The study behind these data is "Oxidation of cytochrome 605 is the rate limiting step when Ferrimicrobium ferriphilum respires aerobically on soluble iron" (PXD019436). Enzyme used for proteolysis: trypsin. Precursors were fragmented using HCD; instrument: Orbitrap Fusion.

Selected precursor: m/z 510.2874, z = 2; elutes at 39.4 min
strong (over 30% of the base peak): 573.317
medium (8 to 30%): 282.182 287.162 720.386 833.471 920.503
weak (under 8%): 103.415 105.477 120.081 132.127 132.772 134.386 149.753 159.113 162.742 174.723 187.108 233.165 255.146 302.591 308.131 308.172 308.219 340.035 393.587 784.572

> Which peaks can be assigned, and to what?
573.317 = y5, 287.162 = y5(2+), 720.386 = y6, 833.471 = y7, 920.503 = y8, 187.108 = b2, 255.146 = y2-17, 282.182 = b3-18, 159.113 = a2, 120.081 = imm(F)

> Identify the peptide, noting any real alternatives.
VSLFPGFPR [0.99]

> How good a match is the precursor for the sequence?
Referenced to the computed m/z of 510.2873, the error is +0.2 ppm.

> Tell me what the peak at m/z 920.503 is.
The ion y8 gives the peak at m/z 920.503; it corresponds to the last 8 residues (SLFPGFPR), charge 1+.

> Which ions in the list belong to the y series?
y5, y6, y7 and y8.

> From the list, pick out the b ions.
b2.